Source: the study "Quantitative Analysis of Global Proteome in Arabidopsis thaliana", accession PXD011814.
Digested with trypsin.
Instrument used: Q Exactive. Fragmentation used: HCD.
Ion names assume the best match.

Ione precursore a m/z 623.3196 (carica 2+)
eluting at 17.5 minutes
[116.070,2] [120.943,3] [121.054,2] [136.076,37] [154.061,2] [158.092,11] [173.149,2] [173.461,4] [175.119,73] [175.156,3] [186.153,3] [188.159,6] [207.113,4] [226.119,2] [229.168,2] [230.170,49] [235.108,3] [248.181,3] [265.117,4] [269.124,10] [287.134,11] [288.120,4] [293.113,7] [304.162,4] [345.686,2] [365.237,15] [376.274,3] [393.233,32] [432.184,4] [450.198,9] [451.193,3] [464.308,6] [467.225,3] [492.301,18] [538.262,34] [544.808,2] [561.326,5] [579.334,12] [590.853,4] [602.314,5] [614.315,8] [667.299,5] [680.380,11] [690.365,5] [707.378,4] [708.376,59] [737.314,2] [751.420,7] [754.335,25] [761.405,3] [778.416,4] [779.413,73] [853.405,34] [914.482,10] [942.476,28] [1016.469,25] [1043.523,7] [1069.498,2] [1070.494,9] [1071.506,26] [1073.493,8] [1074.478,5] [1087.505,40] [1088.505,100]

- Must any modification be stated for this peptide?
  Yes, list a TMT 6/10/11-plex tag on the N-terminus.

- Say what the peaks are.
  175.119 y1 | 304.162 y2 | 467.225 y3 | 538.262 y4 | 667.299 y5 | 754.335 y6 | 853.405 y7 | 393.233 b1 | 492.301 b2 | 579.334 b3 | 708.376 b4 | 779.413 b5 | 942.476 b6 | 158.092 y1-17 | 287.134 y2-17 | 450.198 y3-17 | 737.314 y6-17 | 561.326 b3-18 | 690.365 b4-18 | 761.405 b5-18 | 365.237 a1 | 464.308 a2 | 680.380 a4 | 751.420 a5 | 914.482 a6 | 614.315 parent-18^2 | 207.113 int. AY-28 | 235.108 int. AY | 265.117 int. YE-28 | 288.120 int. SEA | 293.113 int. YE | 136.076 Y immonium | 230.170 whole tag

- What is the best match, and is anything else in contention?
  1. [+229.1629]-YVSEAYER (secure, 99%)

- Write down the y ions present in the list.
  y1, y2, y3, y4, y5, y6 and y7.

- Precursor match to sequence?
  A theoretical m/z of 623.3193 puts the error at +0.5 ppm.

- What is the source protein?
  Protein STRICTOSIDINE SYNTHASE-LIKE 9 (SSL9, Q9M1J6), residues 342 to 349; number of other genes with the same peptide: 1.

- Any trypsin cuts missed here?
  No, none.